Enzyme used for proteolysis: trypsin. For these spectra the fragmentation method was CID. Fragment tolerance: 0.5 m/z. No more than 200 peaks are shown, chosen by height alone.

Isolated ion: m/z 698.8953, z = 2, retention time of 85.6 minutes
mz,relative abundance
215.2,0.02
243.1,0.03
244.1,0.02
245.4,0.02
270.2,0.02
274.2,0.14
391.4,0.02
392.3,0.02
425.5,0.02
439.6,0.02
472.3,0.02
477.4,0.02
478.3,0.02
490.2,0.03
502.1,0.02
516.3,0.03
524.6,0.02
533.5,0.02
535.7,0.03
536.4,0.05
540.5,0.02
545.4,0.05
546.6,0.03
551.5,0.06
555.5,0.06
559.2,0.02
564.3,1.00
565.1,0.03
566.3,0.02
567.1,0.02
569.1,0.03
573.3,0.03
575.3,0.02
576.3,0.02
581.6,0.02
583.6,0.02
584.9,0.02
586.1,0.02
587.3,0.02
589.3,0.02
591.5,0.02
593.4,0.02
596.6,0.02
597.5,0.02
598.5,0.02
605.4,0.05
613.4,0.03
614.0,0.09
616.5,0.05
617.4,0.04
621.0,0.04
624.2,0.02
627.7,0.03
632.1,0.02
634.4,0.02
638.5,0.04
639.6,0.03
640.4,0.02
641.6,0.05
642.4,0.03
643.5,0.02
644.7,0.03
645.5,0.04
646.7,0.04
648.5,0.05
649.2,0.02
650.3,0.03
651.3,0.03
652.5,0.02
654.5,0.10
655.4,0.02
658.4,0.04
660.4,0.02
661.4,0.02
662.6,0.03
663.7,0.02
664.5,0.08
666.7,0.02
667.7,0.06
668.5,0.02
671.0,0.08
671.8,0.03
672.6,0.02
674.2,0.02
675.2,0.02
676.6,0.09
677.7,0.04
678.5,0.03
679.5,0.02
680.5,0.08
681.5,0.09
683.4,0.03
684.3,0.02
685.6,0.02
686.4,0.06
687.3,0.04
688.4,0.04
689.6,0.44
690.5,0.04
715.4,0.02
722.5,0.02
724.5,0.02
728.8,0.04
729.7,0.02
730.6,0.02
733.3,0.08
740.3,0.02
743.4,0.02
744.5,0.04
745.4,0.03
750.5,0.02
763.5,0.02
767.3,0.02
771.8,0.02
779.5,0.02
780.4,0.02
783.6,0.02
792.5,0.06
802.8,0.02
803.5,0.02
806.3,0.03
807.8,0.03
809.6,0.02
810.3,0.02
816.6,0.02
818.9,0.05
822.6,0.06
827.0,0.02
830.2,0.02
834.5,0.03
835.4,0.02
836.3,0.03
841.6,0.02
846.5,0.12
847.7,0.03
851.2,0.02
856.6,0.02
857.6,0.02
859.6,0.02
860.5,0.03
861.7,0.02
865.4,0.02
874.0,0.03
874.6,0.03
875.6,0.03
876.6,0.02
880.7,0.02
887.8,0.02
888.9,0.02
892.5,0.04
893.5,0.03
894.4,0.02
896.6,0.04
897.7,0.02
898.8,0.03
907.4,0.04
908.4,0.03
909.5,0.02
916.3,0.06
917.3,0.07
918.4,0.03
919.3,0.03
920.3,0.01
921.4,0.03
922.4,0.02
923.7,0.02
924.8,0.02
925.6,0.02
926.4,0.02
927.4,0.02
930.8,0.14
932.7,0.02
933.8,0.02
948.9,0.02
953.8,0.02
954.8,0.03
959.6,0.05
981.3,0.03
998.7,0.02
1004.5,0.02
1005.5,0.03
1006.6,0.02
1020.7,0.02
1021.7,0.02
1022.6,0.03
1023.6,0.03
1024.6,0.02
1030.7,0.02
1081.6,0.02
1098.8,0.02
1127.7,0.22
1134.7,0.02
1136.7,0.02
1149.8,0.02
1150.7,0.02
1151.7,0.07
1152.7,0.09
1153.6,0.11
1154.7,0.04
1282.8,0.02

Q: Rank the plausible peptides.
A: GLVPAILQDNQTK - 99%

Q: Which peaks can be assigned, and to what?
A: 270.2 [b3], 490.2 [y4], 564.3 [y10^2], 605.4 [y5], 614.0 [y11^2], 664.5 [b7], 689.6 [p-H2O^2], 733.3 [y6], 792.5 [b8], 846.5 [y7], 959.6 [y8], 1021.7 [b10], 1127.7 [y10]

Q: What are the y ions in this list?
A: y4, y5, y6, y7, y8, y10 and y11.